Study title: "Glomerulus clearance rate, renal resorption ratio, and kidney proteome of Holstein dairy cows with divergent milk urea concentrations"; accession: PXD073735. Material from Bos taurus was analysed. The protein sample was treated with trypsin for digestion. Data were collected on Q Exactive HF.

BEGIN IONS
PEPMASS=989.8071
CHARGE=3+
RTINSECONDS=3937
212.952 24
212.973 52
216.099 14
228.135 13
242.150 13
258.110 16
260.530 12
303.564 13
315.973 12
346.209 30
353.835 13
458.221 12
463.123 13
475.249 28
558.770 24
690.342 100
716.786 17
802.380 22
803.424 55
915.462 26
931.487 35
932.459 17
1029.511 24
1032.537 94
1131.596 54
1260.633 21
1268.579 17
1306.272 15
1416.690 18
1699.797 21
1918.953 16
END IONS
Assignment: IAGADLNM[Oxidation]LNSC[Propionamide]TTSQEVTQISQEAQK
Reliability: fairly high
Alternative assignments: none found
PTMs: oxidation on M8 and propionamide on C12
Chemical formula: C120H203N35O48S2
Precursor mass error: +1.1 ppm
Share of listed intensity explained: 66%
Observed mass: 2966.399 Da
Order not fixed by the main ion series: I1-G3, A4-M8, S11-Q16, S22-Q23, A25-K27
Peak labels: 346.209 -> y3 +AQK, 475.249 -> y4 +E, 690.342 -> y6 +SQ, 803.424 -> y7 +I, 931.487 -> y8 +Q, 1032.537 -> y9 +T, 1131.596 -> y10 +V, 1260.633 -> y11 +E, 242.150 -> b3 +IAG, 802.380 -> b8, 915.462 -> b9 +L, 1029.511 -> b10 +N, 458.221 -> y4-17, 216.099 -> int(SQ), 228.135 -> int(LN), 258.110 -> int(QE)